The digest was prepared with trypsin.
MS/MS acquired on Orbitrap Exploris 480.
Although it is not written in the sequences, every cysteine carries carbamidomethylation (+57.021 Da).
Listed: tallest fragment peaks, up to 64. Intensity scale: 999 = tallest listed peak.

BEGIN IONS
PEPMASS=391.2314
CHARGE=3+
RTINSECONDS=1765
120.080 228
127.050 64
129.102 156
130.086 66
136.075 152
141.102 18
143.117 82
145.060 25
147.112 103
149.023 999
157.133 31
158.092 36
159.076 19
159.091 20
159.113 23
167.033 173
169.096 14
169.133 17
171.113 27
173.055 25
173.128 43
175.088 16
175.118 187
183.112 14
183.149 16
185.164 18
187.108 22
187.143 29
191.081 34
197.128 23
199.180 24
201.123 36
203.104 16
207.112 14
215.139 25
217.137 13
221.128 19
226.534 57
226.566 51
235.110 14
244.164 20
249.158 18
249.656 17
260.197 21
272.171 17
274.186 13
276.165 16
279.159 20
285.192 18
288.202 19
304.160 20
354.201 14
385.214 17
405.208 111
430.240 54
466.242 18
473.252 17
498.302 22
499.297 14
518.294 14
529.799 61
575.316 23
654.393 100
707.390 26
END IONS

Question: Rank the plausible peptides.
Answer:
1. LLRDVGITER [very high]

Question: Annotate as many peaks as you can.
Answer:
175.12 y1
304.16 y2
405.21 y3
518.29 y4
575.32 y5
473.25 y8²⁺
529.80 y9²⁺
498.30 b4
249.66 b4²⁺
654.39 b6
499.30 b9²⁺
158.09 y1-NH3
279.16 y5-H2O²⁺
199.18 a2